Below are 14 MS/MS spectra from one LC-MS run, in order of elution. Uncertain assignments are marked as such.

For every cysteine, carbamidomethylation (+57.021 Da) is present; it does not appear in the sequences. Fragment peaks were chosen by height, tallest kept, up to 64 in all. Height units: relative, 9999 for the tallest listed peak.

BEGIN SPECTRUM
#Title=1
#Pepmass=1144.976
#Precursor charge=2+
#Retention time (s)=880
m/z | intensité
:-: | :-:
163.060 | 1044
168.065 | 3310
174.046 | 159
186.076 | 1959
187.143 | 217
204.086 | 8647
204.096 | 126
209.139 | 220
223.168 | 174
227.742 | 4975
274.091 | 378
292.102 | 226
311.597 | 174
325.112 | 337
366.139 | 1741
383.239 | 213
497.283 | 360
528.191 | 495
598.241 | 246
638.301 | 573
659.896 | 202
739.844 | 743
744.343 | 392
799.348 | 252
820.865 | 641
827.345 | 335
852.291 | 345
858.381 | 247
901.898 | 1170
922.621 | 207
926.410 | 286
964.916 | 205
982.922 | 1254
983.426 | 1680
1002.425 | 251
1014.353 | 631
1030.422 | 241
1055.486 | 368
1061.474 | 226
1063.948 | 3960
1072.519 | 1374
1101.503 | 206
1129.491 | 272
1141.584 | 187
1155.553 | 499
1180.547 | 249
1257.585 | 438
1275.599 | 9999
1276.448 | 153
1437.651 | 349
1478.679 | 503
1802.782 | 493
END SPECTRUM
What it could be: {"TLNCSGGHVK plus an N-glycan near 1216 Da; its composition is open": "90%"}
Precursor neutral mass: 2287.937 Da
Peak assignments:
  383.239 y3
  497.283 y5
  744.343 y7
  858.381 y8
  827.345 b8
  926.410 b9
  187.143 a2
  799.348 a8
  168.065 HexNAc-2H2O
  186.076 HexNAc-H2O
  204.086 HexNAc
  366.139 HexHexNAc
  528.191 Hex2HexNAc
  638.301 Y1^2
  739.844 Y2^2
  820.865 Y3^2
  901.898 Y4^2
  982.922 Y5^2
  1072.519 Y0
  1275.599 Y1
  1478.679 Y2
  1802.782 Y4
  983.426 Y5^2 isotope

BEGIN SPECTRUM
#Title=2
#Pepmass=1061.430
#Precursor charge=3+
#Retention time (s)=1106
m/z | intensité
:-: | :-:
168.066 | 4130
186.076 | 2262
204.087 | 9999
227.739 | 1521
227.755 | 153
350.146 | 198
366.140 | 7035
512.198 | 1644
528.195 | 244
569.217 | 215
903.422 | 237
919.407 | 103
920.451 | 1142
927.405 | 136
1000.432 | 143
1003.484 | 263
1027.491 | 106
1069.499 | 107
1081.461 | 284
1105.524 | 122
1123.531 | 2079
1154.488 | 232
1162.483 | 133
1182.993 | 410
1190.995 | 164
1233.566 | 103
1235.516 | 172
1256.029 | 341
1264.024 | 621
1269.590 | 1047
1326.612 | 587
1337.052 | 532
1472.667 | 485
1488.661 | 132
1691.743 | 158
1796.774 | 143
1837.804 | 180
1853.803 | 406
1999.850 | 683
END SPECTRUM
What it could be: not identified
Precursor neutral mass: 3181.268 Da

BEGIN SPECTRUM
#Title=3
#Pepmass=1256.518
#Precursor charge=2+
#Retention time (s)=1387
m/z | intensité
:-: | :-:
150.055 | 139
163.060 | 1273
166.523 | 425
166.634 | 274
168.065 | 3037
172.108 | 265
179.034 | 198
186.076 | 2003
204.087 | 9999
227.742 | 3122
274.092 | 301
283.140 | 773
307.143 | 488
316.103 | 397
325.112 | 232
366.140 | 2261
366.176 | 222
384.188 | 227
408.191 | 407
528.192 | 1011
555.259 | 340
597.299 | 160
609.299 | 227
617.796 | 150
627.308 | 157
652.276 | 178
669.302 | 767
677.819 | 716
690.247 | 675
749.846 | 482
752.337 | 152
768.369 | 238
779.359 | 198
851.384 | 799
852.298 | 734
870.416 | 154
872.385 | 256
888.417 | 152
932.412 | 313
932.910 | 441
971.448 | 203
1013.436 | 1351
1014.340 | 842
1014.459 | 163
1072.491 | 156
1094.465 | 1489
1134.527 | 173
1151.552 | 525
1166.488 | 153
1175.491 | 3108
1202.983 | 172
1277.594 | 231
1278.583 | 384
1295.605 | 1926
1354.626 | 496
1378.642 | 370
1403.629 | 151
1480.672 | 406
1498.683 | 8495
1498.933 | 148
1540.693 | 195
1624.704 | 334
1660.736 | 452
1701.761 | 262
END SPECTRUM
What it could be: {"GSPGQTVN[Glycan:HexNAc2Hex5]FTCK": "90%"}
Calculated mass: 2511.0205 Da | Precursor neutral mass: 2511.021 Da | Residues the ladder does not order: G1-S2, P3-T6, C11-K12
Peak assignments:
  307.143 y2
  408.191 y3
  555.259 y4
  669.302 y5
  768.369 y6
  1151.552 y10
  627.308 b7
  888.417 b9
  652.276 y5-NH3
  1134.527 y10-NH3
  609.299 b7-H2O
  870.416 b9-H2O
  971.448 b10-H2O
  168.065 HexNAc-2H2O
  186.076 HexNAc-H2O
  204.087 HexNAc
  366.140 HexHexNAc
  528.192 Hex2HexNAc
  749.846 Y1^2
  851.384 Y2^2
  932.412 Y3^2
  1013.436 Y4^2
  1094.465 Y5^2
  1295.605 Y0
  1498.683 Y1
  1701.761 Y2
  283.140 internal PGQ
  384.188 internal PGQT
  597.299 internal PGQTVN
  932.910 Y3^2 isotope

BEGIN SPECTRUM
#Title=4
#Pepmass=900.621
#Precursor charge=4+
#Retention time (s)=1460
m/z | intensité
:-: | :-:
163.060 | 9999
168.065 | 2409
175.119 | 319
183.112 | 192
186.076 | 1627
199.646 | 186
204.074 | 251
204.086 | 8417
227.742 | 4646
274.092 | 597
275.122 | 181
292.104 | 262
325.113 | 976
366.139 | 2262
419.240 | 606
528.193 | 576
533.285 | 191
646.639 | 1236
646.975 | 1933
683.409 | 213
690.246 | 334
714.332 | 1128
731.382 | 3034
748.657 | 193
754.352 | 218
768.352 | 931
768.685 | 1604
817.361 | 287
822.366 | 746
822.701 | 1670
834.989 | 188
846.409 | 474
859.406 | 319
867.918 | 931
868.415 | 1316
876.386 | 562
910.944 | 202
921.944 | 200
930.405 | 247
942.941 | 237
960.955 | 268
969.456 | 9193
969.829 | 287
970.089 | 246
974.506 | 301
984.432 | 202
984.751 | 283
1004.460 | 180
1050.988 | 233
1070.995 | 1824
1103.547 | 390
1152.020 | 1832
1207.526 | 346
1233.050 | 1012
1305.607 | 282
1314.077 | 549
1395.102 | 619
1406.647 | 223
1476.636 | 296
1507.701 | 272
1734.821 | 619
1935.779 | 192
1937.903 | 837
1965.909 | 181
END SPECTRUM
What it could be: {"INTTSDEKDPTNPFR with an N-glycan of about 1865 Da, composition not settled": "90%"}
Precursor neutral mass: 3598.455 Da
Peak assignments:
  175.119 y1
  419.240 y3
  533.285 y4
  731.382 y6
  846.409 y7
  974.506 y8
  1103.547 y9
  1305.607 y11
  1406.647 y12
  1507.701 y13
  754.352 y13^2
  1004.460 b9
  168.065 HexNAc-2H2O
  186.076 HexNAc-H2O
  204.086 HexNAc
  366.139 HexHexNAc
  528.193 Hex2HexNAc
  646.639 Y1^3
  714.332 Y2^3
  768.352 Y3^3
  822.366 Y4^3
  867.918 Y0^2
  876.386 Y5^3
  969.456 Y1^2
  1070.995 Y2^2
  1152.020 Y3^2
  1233.050 Y4^2
  1314.077 Y5^2
  1734.821 Y0
  1937.903 Y1
  646.975 Y1^3 isotope
  768.685 Y3^3 isotope
  822.701 Y4^3 isotope
  868.415 Y0^2 isotope

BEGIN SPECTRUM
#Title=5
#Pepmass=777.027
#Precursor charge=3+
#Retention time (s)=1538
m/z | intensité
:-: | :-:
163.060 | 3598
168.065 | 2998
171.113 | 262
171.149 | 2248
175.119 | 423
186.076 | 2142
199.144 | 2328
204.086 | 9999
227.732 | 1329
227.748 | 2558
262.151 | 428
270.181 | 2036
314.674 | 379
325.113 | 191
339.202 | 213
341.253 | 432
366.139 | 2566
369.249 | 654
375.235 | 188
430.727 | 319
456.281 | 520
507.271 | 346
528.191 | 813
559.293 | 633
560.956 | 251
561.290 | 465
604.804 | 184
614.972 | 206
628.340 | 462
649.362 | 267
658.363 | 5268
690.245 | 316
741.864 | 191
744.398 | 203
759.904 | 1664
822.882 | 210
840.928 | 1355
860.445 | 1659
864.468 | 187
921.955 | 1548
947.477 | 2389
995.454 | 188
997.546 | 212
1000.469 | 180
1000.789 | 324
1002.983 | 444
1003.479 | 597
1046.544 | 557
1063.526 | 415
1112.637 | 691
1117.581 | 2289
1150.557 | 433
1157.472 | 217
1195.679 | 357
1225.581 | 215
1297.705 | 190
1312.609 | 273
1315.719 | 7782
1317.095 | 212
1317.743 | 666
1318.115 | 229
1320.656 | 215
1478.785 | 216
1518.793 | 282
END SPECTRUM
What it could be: {"VVAVSPAN[Glycan:HexNAc2Hex5]ISR": "90%"}
Calculated mass: 2328.0578 Da | Precursor neutral mass: 2328.059 Da | Residues the ladder does not order: P6-N8
Peak assignments:
  175.119 y1
  262.151 y2
  375.235 y3
  744.398 y7
  199.144 b2
  270.181 b3
  369.249 b4
  456.281 b5
  171.149 a2
  341.253 a4
  168.065 HexNAc-2H2O
  186.076 HexNAc-H2O
  204.086 HexNAc
  366.139 HexHexNAc
  528.191 Hex2HexNAc
  560.956 Y3^3
  614.972 Y4^3
  658.363 Y1^2
  759.904 Y2^2
  840.928 Y3^2
  921.955 Y4^2
  1002.983 Y5^2
  1112.637 Y0
  1315.719 Y1
  1518.793 Y2
  171.113 internal VA
  561.290 Y3^3 isotope
  1003.479 Y5^2 isotope

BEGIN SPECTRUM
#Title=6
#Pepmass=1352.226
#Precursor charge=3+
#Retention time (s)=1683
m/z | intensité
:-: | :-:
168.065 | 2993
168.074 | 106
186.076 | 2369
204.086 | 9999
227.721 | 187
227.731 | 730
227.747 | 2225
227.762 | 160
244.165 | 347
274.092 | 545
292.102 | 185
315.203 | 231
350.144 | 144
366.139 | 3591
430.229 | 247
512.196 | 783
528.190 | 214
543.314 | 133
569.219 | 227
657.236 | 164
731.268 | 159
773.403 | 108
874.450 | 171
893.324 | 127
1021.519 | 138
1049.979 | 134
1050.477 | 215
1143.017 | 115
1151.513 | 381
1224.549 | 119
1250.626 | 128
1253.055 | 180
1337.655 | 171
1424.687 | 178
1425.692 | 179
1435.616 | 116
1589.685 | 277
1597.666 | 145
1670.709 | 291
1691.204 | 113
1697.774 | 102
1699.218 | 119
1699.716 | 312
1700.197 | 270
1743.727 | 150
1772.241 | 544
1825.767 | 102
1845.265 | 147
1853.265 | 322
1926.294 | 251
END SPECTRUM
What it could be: {"GTNESDASSTQFTTEIDAPK with an N-glycan of about 1956 Da, composition not settled": "90%"}
Precursor neutral mass: 4053.656 Da
Peak assignments:
  244.165 y2
  315.203 y3
  430.229 y4
  543.314 y5
  773.403 y7
  874.450 y8
  1021.519 y9
  1250.626 y11
  1337.655 y12
  1424.687 y13
  1697.774 y16
  168.065 HexNAc-2H2O
  186.076 HexNAc-H2O
  204.086 HexNAc
  366.139 HexHexNAc
  512.196 HexHexNAcFuc
  528.190 Hex2HexNAc
  1049.979 Y0^2
  1151.513 Y1^2
  1224.549 Y1+Fuc^2
  1253.055 Y2^2
  1050.477 Y0^2 isotope
  1425.692 y13 isotope

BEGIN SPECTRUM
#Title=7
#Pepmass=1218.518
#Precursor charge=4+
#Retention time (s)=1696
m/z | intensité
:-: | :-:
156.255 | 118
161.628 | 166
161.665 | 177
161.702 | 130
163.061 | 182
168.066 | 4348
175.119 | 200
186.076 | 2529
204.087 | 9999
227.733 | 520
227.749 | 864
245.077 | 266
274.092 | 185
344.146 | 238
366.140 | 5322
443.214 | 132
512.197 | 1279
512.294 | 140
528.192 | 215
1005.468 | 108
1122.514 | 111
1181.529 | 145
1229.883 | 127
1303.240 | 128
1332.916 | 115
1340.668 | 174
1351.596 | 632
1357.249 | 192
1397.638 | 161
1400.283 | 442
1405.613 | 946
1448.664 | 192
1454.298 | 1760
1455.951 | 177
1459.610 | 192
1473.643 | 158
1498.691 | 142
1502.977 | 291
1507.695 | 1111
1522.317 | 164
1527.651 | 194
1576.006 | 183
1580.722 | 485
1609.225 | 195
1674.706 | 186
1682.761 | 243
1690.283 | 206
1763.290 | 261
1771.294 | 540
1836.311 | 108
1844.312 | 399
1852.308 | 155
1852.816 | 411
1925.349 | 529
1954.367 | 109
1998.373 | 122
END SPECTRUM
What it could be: {"EDVVFTCQVEHDSQPAITENHTVR with an N-glycan of about 2060 Da, composition not settled": "90%"}
Precursor neutral mass: 4870.043 Da
Peak assignments:
  175.119 y1
  512.294 y4
  245.077 b2
  344.146 b3
  443.214 b4
  1459.610 b12
  1674.706 b14
  168.066 HexNAc-2H2O
  186.076 HexNAc-H2O
  204.087 HexNAc
  274.092 NeuAc-H2O
  366.140 HexHexNAc
  512.197 HexHexNAcFuc
  528.192 Hex2HexNAc
  1005.468 Y1^3
  1507.695 Y1^2
  1580.722 Y1+Fuc^2
  1609.225 Y2^2
  1771.294 Y4^2
  1852.308 Y5^2
  1852.816 Y5^2 isotope

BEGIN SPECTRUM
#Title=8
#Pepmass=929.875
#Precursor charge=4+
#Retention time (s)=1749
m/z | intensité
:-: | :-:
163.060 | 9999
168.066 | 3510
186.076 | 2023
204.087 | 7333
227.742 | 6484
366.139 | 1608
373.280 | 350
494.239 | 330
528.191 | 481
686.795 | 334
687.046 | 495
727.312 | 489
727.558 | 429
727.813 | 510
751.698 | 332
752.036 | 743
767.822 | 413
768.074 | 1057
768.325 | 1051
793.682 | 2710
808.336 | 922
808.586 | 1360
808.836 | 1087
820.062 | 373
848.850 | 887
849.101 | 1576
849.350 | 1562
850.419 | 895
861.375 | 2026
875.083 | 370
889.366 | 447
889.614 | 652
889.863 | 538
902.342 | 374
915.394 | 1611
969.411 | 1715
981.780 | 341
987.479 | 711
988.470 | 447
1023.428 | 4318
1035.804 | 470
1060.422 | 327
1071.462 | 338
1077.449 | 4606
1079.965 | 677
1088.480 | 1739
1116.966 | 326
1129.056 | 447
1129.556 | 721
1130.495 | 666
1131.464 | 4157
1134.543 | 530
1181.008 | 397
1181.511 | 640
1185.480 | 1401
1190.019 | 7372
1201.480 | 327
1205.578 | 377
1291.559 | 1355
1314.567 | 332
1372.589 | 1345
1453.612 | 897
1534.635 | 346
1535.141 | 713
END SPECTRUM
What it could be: {"WGCHSN[Glycan:HexNAc2Hex7]QTAFHGCMELLK": "90%"}
Calculated mass: 3715.4733 Da | Precursor neutral mass: 3715.471 Da | Residues the ladder does not order: W1-T8, G12-E15, L16-K18
Peak assignments:
  373.280 y3
  850.419 y7
  987.479 y8
  494.239 y8^2
  1134.543 y9
  1205.578 y10
  902.342 b15^2
  168.066 HexNAc-2H2O
  186.076 HexNAc-H2O
  204.087 HexNAc
  366.139 HexHexNAc
  528.191 Hex2HexNAc
  686.795 Y3^4
  727.312 Y4^4
  767.822 Y5^4
  793.682 Y1^3
  861.375 Y2^3
  915.394 Y3^3
  969.411 Y4^3
  1023.428 Y5^3
  1088.480 Y0^2
  1190.019 Y1^2
  1291.559 Y2^2
  1372.589 Y3^2
  1453.612 Y4^2
  1534.635 Y5^2
  687.046 Y3^4 isotope
  727.558 Y4^4 isotope
  727.813 Y4^4 2nd isotope
  768.074 Y5^4 isotope
  768.325 Y5^4 2nd isotope
  1535.141 Y5^2 isotope

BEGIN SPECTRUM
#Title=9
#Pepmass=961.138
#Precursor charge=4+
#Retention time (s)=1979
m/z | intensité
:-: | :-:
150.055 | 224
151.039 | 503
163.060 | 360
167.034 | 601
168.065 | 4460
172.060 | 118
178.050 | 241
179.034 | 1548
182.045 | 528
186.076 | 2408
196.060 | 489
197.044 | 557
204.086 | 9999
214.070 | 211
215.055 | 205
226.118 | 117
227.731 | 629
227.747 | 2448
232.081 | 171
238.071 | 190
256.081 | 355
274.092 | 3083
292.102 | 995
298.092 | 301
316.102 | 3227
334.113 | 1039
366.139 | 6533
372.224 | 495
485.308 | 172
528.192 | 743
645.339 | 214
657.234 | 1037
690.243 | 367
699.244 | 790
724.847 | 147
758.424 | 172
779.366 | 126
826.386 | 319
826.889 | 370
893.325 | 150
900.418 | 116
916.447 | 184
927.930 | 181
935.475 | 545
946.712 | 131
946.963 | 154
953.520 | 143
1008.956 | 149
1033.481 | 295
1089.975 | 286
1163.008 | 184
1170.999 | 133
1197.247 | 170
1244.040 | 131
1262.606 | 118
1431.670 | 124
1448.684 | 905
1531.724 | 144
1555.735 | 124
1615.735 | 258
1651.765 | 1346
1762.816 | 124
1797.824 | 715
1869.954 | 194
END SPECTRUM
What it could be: {"N[Glycan:HexNAc5Hex4Fuc1NeuAc2]STLCDLCIGPAK isolated at M+1": "90%"}
Calculated mass: 3839.5368 Da | Precursor neutral mass: 3840.523 Da (M+1 peak) | Residues the ladder does not order: N1-L4, C5-D6, G10-K13
Peak assignments:
  372.224 y4
  485.308 y5
  645.339 y6
  758.424 y7
  1033.481 y9
  168.065 HexNAc-2H2O
  186.076 HexNAc-H2O
  204.086 HexNAc
  274.092 NeuAc-H2O
  292.102 NeuAc
  366.139 HexHexNAc
  528.192 Hex2HexNAc
  657.234 HexHexNAcNeuAc
  724.847 Y0^2
  826.386 Y1^2
  927.930 Y2^2
  1008.956 Y3^2
  1089.975 Y4^2
  1170.999 Y5^2
  1448.684 Y0
  1651.765 Y1
  1797.824 Y1+Fuc
  226.118 internal GPA
  826.889 Y1^2 isotope

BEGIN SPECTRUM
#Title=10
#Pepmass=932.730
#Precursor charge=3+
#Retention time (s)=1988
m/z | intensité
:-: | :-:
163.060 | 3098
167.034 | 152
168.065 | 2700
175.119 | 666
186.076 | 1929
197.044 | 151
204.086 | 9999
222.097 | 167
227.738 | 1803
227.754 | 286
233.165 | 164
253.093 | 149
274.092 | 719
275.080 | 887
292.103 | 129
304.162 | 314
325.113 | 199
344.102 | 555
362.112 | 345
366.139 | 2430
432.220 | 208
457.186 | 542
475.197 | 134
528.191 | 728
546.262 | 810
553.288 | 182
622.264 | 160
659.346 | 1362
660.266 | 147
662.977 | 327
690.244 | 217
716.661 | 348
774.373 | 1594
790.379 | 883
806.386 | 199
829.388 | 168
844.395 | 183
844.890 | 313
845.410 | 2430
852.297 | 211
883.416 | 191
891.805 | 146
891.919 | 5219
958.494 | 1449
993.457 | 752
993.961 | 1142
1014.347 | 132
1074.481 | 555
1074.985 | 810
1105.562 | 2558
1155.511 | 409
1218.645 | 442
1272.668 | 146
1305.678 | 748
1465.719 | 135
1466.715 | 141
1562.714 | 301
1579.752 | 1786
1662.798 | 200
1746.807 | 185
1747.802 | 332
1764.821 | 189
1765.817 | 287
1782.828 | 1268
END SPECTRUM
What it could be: {"NCSIFLADINQER, glycosylated (about 1216 Da of glycan, composition uncertain)": "90%"}
Precursor neutral mass: 2795.168 Da
Peak assignments:
  175.119 y1
  304.162 y2
  432.220 y3
  546.262 y4
  659.346 y5
  774.373 y6
  845.410 y7
  958.494 y8
  1105.562 y9
  553.288 y9^2
  1218.645 y10
  1305.678 y11
  1465.719 y12
  275.080 b2
  362.112 b3
  475.197 b4
  622.264 b5
  806.386 b7
  344.102 b3-H2O
  457.186 b4-H2O
  168.065 HexNAc-2H2O
  186.076 HexNAc-H2O
  204.086 HexNAc
  366.139 HexHexNAc
  528.191 Hex2HexNAc
  716.661 Y3^3
  790.379 Y0^2
  891.919 Y1^2
  993.457 Y2^2
  1074.481 Y3^2
  1155.511 Y4^2
  1579.752 Y0
  1782.828 Y1
  993.961 Y2^2 isotope
  1074.985 Y3^2 isotope
  1466.715 y12 isotope

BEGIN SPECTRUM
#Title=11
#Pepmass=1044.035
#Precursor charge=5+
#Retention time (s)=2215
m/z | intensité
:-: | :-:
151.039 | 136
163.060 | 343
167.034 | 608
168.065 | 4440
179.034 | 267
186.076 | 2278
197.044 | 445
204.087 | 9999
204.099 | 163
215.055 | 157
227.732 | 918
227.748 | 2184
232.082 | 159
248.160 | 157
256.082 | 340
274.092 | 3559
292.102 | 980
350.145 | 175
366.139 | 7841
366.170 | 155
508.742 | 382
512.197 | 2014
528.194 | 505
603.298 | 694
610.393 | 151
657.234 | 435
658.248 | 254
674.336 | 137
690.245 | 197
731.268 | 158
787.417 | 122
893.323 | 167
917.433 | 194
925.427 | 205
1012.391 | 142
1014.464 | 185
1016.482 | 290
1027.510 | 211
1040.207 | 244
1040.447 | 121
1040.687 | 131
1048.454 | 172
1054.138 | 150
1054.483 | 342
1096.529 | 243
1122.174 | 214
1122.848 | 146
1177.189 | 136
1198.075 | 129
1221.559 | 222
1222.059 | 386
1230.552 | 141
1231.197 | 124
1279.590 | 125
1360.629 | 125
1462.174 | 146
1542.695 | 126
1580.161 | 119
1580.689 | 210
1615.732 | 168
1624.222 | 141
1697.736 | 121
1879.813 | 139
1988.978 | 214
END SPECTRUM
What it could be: {"AVISLLNETMNEAPEETK with an N-glycan of about 3227 Da, composition not settled": "90%"}
Precursor neutral mass: 5215.139 Da
Peak assignments:
  248.160 y2
  603.298 y5
  674.336 y6
  1048.454 y9
  168.065 HexNAc-2H2O
  186.076 HexNAc-H2O
  204.087 HexNAc
  274.092 NeuAc-H2O
  292.102 NeuAc
  366.139 HexHexNAc
  512.197 HexHexNAcFuc
  528.194 Hex2HexNAc
  657.234 HexHexNAcNeuAc
  1096.529 Y1^2
  1198.075 Y2^2
  1988.978 Y0

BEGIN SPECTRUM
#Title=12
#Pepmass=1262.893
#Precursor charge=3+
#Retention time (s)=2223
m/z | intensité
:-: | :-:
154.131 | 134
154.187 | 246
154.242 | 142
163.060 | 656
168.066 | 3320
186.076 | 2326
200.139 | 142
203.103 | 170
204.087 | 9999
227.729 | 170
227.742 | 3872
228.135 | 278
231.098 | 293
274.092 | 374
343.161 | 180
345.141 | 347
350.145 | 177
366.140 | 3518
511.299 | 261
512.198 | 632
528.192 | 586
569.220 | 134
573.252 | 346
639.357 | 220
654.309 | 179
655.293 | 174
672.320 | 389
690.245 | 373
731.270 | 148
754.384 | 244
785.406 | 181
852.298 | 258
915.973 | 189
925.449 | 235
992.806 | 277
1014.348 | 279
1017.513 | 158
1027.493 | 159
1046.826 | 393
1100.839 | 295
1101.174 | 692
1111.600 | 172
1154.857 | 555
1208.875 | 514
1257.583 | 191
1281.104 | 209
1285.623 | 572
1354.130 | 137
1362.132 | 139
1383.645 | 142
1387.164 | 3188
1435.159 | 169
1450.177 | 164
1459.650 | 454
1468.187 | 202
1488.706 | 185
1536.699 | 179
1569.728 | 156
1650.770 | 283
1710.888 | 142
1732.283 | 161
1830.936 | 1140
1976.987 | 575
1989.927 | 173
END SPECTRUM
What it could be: {"TENLDVIVNISDTESWDQHVQK carrying about 1216 Da of N-glycan of unsettled composition": "90%"}
Precursor neutral mass: 3785.657 Da
Peak assignments:
  511.299 y4
  639.357 y5
  754.384 y6
  1027.493 y8
  1257.583 y10
  1459.650 y12
  231.098 b2
  345.141 b3
  573.252 b5
  672.320 b6
  785.406 b7
  1111.600 b10
  654.309 b6-H2O
  655.293 b6-NH3
  203.103 a2
  168.066 HexNAc-2H2O
  186.076 HexNAc-H2O
  204.087 HexNAc
  366.140 HexHexNAc
  528.192 Hex2HexNAc
  992.806 Y2^3
  1046.826 Y3^3
  1100.839 Y4^3
  1154.857 Y5^3
  1285.623 Y0^2
  1387.164 Y1^2
  1488.706 Y2^2
  1569.728 Y3^2
  200.139 internal NL-CO
  228.135 internal NL
  343.161 internal NLD
  1101.174 Y4^3 isotope

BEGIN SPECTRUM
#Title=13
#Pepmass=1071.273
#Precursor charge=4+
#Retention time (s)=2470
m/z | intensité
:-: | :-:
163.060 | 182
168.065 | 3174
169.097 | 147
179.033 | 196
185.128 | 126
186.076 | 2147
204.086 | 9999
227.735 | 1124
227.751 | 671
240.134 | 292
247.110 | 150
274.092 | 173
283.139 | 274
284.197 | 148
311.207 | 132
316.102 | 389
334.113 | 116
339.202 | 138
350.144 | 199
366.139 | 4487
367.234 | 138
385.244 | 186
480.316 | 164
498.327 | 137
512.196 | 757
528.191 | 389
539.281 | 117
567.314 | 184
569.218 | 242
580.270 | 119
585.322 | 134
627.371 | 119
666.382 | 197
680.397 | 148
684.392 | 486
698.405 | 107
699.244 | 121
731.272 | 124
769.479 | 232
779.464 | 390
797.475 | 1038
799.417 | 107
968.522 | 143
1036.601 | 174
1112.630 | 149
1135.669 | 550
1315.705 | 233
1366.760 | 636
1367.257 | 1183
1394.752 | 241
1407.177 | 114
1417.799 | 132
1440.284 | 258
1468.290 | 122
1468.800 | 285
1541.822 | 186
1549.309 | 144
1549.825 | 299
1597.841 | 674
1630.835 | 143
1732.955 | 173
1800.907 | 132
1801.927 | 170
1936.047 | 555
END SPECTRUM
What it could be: {"ALVTLEGIPAAVPGQPAELQLNVTK, glycosylated (about 1753 Da of glycan, composition uncertain)": "90%"}
Precursor neutral mass: 4281.063 Da
Peak assignments:
  1112.630 y10
  1394.752 y13
  1732.955 y17
  185.128 b2
  284.197 b3
  385.244 b4
  498.327 b5
  627.371 b6
  684.392 b7
  797.475 b8
  1036.601 b11
  1135.669 b12
  1417.799 b15
  367.234 b4-H2O
  480.316 b5-H2O
  666.382 b7-H2O
  779.464 b8-H2O
  769.479 a8
  168.065 HexNAc-2H2O
  186.076 HexNAc-H2O
  204.086 HexNAc
  366.139 HexHexNAc
  512.196 HexHexNAcFuc
  528.191 Hex2HexNAc
  1366.760 Y1^2
  1468.290 Y2^2
  1549.309 Y3^2
  169.097 internal PA
  240.134 internal PAA
  283.139 internal PGQ
  339.202 internal GIPA
  539.281 internal PAELQ
  580.270 internal PGQPAE
  1367.257 Y1^2 isotope
  1468.800 Y2^2 isotope

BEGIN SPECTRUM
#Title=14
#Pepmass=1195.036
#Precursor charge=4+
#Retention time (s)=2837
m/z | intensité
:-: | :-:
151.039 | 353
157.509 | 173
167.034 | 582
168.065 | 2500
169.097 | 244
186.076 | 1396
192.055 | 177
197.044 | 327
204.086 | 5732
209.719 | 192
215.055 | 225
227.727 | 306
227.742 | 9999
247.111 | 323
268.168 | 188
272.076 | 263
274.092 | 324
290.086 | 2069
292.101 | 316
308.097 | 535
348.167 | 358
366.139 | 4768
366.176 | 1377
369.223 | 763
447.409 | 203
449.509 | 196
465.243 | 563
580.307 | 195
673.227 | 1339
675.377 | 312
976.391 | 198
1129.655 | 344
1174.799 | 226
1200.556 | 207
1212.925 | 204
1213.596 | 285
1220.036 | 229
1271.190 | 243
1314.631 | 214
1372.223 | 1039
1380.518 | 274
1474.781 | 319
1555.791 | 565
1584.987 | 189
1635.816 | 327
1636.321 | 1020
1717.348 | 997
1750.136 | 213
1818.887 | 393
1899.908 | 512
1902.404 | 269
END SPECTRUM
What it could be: no reliable match
Precursor neutral mass: 4776.115 Da

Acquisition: Proteins were subjected to digestion with trypsin. Fragmented by HCD.